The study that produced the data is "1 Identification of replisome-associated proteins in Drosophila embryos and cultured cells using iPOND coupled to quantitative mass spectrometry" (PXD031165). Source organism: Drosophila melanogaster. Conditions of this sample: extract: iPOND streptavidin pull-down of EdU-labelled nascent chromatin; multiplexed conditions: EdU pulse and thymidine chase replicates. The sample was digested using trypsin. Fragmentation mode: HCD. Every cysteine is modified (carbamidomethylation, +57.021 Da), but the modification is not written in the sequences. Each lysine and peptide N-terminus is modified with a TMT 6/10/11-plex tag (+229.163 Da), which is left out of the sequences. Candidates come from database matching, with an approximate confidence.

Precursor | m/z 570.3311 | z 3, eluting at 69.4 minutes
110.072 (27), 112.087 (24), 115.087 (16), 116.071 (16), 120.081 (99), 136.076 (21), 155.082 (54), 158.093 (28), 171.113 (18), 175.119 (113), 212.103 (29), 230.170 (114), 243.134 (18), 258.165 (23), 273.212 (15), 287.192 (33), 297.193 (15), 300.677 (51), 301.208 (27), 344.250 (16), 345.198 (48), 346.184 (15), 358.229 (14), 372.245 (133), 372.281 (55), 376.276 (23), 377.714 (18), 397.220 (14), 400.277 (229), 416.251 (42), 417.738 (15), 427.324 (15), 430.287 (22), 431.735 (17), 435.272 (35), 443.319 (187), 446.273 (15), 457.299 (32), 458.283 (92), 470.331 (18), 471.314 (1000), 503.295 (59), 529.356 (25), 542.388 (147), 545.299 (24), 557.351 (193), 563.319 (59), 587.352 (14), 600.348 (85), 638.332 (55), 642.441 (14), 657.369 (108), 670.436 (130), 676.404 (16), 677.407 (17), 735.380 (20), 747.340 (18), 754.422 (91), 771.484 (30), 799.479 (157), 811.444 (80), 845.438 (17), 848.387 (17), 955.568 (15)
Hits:
- DLVLEVGPGPGGITR (confidence 99%)
Backbone bonds with an ion: 12 of 14
Protein: Dimethyladenosine transferase 1, mitochondrial (mtTFB1, Q9VTM5)
Measured neutral mass: 1707.971 Da
Order taken from the database: G12-T14
Labelled peaks:
110.072 (27) <?>, 112.087 (24) <imm. R-NH3>, 115.087 (16) <?>, 116.071 (16) <?>, 120.081 (99) <?>, 136.076 (21) <?>, 155.082 (54) <?>, 158.093 (28) <y(1)-NH3>, 171.113 (18) <?>, 175.119 (113) <y(1)>, 212.103 (29) <internal GPG>, 230.170 (114) <intact tag>, 243.134 (18) <?>, 258.165 (23) <?>, 273.212 (15) <?>, 287.192 (33) <?>, 297.193 (15) <?>, 300.677 (51) <y(6)^2+>, 301.208 (27) <?>, 344.250 (16) <?>, 345.198 (48) <b(1)>, 346.184 (15) <?>, 358.229 (14) <?>, 372.245 (133) <?>, 372.281 (55) <?>, 376.276 (23) <?>, 377.714 (18) <y(8)^2+>, 397.220 (14) <y(9)-H2O^2+>, 400.277 (229) <?>, 416.251 (42) <?>, 417.738 (15) <?>, 427.324 (15) <?>, 430.287 (22) <a(2)>, 431.735 (17) <?>, 435.272 (35) <?>, 443.319 (187) <?>, 446.273 (15) <y(4)>, 457.299 (32) <?>, 458.283 (92) <b(2)>, 470.331 (18) <?>, 471.314 (1000) <?>, 503.295 (59) <y(5)>, 529.356 (25) <a(3)>, 542.388 (147) <?>, 545.299 (24) <?>, 557.351 (193) <b(3)>, 563.319 (59) <?>, 587.352 (14) <?>, 600.348 (85) <y(6)>, 638.332 (55) <?>, 642.441 (14) <a(4)>, 657.369 (108) <y(7)>, 670.436 (130) <b(4)>, 676.404 (16) <?>, 677.407 (17) <?>, 735.380 (20) <?>, 747.340 (18) <?>, 754.422 (91) <y(8)>, 771.484 (30) <a(5)>, 799.479 (157) <b(5)>, 811.444 (80) <y(9)>, 845.438 (17) <?>, 848.387 (17) <?>, 955.568 (15) <b(7)>